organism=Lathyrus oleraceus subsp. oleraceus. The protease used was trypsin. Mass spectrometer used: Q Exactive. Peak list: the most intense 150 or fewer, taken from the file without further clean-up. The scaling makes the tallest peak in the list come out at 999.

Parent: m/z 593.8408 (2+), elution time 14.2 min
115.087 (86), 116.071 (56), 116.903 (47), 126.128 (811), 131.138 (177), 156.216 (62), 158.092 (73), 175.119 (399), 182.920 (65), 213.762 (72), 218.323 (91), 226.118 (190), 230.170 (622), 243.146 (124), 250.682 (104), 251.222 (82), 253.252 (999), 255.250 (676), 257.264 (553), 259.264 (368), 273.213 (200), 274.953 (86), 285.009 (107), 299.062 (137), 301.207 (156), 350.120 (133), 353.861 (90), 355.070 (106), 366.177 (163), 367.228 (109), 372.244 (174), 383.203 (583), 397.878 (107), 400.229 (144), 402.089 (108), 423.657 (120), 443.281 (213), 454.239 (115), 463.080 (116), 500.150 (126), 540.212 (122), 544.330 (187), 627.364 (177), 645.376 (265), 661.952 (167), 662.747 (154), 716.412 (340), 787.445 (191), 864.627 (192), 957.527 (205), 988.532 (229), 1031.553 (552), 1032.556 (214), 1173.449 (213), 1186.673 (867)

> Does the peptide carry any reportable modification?
Modified: yes (a TMT 6/10/11-plex tag on the N-terminus).

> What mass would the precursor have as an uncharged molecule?
1185.667 Da. Working: subtract the proton mass 1.00728 from the m/z, then multiply by 2.

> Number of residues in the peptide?
Residue count: 10.

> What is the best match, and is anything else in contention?
[TMT6plex]-AAATTAAPQR
Confidence in the match: almost certain, 99%

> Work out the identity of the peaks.
- y1, 175.119
- y3, 400.229
- b1, 301.207
- b2, 372.244
- b3, 443.281
- b4, 544.330
- b5, 645.376
- b6, 716.412
- b7, 787.445
- y1-NH3, 158.092
- y3-NH3, 383.203
- y4-NH3, 454.239
- b5-H2O, 627.364
- a1, 273.213
- precursor, 1186.673
- intact tag, 230.170
- tag reporter, 126.128
- tag reporter, 131.138